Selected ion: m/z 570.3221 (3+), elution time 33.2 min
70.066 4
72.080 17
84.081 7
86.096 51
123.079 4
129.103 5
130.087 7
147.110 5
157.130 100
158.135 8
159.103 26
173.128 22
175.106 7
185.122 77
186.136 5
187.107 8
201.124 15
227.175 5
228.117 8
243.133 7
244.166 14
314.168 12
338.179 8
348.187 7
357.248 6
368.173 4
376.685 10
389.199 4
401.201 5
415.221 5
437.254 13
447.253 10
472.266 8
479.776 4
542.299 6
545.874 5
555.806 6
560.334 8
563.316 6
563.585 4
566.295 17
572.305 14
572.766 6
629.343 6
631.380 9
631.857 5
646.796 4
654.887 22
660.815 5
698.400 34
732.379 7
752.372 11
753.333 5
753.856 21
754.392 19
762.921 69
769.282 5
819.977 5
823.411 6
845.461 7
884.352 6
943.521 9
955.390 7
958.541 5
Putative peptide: ALESPDRPLVAIVGGSK (confidence 99%)
Mods: none | Elemental formula: C75H129N21O24 | Bond coverage: 8 of 16 | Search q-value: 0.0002 | Observed mass: 1707.944 Da | Order not shown by the fragments: A1-L2, P5-V10, G14-S16
Interpreted peaks:
70.07,P immonium
72.08,V immonium
84.08,K-NH3 immonium
86.10,L/I immonium
129.10,y1-H2O
130.09,y1-NH3
147.11,y1
314.17,b3
348.19,y4
376.69,b7-NH3^2+
401.20,b4
447.25,y5
560.33,y6
631.38,y7
631.86,b12^2+
654.89,y13^2+
698.40,y14^2+
752.37,b7-NH3
762.92,y15^2+

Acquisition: Sample organism: Methylotuvimicrobium alcaliphilum 20Z. Experimental condition: material: cells; medium: Pi medium with methane. Digested with trypsin. Measurements were performed with 6550 iFunnel Q-TOF LC/MS as the instrument.